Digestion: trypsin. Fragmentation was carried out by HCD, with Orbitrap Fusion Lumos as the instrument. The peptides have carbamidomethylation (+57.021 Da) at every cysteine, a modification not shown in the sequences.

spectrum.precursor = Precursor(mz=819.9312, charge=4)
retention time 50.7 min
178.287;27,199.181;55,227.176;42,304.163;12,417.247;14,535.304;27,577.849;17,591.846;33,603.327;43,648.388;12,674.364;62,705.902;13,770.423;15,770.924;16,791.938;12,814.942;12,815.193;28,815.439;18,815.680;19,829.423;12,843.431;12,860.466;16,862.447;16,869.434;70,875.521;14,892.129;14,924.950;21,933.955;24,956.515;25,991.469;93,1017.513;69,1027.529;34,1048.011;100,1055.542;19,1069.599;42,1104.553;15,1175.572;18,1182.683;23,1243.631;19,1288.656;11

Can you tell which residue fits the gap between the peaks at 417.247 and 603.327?
The two peaks differ by 186.080; this matches tryptophan (W), residue mass 186.079.

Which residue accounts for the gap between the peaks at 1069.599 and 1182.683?
A residue mass of 113.084, that of leucine or isoleucine (L/I), matches the observed gap of 113.084.

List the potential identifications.
- LLLEKPDM(ox)LLLDEPTNHLDAESVAWLER 99%

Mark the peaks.
a2 199.181, b2 227.176, y2 304.163, y3 417.247, b9++ 535.304, b10++ 591.846, y4 603.327, b11++ 648.388, y5 674.364, b12++ 705.902, b13++ 770.423, b13++ 13C 770.924, precursor-NH3++++ 815.680, y7-NH3 843.431, y7 860.466, y15++ 869.434, b24+++ 892.129, y16-H2O++ 924.950, y16++ 933.955, b8 956.515, y17++ 991.469, y26+++ 1017.513, y18++ 1048.011, b9 1069.599, y19++ 1104.553, y10 1175.572, b10 1182.683, b22-H2O++ 1243.631, y11 1288.656

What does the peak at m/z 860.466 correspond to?
The ion at m/z 860.466 is y7, corresponding to the last 7 residues (SVAWLER), charge 1+.

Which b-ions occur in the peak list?
b2, b8, b9, b10, b11, b12, b13 and b24.

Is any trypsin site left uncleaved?
Missed cleavages: none.

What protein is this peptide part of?
Energy-dependent translational throttle protein EttA (ettA, P0A9W4), residues 176 to 203.